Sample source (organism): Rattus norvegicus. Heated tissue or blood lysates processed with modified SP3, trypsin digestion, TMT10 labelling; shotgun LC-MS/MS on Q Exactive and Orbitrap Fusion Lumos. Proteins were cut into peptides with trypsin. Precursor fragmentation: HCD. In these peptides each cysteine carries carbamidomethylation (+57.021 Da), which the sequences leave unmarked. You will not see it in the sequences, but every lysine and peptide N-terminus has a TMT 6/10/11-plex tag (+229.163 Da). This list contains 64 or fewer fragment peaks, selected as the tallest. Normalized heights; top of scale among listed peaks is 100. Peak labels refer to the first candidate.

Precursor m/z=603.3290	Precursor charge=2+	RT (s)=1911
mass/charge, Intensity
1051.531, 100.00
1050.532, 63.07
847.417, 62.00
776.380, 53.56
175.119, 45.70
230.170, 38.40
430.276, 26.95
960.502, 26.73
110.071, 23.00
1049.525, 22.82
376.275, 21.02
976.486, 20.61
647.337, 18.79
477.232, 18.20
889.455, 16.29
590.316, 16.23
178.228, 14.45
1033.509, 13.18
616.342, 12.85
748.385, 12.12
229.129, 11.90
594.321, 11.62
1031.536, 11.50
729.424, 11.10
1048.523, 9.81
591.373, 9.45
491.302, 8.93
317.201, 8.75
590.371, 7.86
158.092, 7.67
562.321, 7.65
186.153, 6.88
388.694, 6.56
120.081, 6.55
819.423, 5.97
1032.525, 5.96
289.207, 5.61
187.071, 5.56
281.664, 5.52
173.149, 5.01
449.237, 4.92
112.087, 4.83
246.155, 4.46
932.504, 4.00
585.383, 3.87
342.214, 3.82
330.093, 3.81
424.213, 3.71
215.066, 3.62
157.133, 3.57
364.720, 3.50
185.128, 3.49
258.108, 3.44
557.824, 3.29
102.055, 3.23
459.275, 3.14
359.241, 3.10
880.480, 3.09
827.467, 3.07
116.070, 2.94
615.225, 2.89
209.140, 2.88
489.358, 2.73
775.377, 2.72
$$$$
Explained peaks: 102.055 E immonium, 112.087 R-NH3 immonium, 157.133 int. AL-CO, 158.092 y1-NH3, 175.119 y1, 185.128 int. AL, 187.071 int. GE, 229.129 y2-NH3, 230.170 intact tag, 246.155 y2, 258.108 int. GEA, 289.207 a1, 317.201 b1, 342.214 y3-NH3, 359.241 y3, 430.276 y4, 449.237 a2, 477.232 b2, 562.321 a3, 590.316 b3, 594.321 parent-H2O^2+, 616.342 y6, 647.337 b4, 729.424 y7, 748.385 a5, 776.380 b5, 819.423 a6, 847.417 b6, 889.455 y8, 932.504 a7, 960.502 b7, 1031.536 b8
What it could be:
#1 SCIGEALAR (0.99)
Precursor error: -0.2 ppm
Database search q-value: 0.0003
From protein: Steroid 17-alpha-hydroxylase/17,20 lyase (Cyp17a1, P11715)
Residues whose order the peaks leave open: none